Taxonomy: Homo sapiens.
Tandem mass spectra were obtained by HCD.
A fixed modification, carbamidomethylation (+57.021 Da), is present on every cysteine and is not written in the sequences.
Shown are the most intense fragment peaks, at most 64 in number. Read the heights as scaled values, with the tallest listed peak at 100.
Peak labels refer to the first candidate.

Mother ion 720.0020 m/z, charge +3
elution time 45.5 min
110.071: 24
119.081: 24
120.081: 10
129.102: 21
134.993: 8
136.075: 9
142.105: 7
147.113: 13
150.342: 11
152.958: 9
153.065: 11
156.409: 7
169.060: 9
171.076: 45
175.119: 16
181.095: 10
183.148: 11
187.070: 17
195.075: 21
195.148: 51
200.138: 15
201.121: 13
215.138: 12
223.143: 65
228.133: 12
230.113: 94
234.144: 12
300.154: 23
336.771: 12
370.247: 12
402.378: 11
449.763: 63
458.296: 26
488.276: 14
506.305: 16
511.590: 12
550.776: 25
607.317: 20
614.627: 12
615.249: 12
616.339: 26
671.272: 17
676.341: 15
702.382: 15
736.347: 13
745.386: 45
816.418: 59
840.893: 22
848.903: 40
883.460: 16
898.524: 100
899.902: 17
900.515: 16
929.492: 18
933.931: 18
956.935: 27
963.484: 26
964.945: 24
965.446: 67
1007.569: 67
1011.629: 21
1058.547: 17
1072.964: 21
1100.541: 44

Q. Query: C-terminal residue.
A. That is arginine (R).

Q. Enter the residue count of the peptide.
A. The peptide is 18 residues long.

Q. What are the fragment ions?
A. 230.11 -> b2; 816.42 -> y7; 745.39 -> y6; 848.90 -> y14^2; 956.94 -> b16^2; 616.34 -> y5; 964.95 -> y16^2; 110.07 -> imm H; 929.49 -> y8; 1058.55 -> y9; 175.12 -> y1; 488.28 -> y4; 736.35 -> y12^2; 615.25 -> b10^2

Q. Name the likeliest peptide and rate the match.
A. TQMTPQHM[+15.9949]EELAEQEIAR (confidence 99%)

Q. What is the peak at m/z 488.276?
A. Peak m/z 488.276 -> y4: the last 4 residues (EIAR), charge 1+.

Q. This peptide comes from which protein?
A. Cyclic AMP-responsive element-binding protein 3 (CREB3, O43889), residues 102 to 119.

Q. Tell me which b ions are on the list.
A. b2, b10 and b16.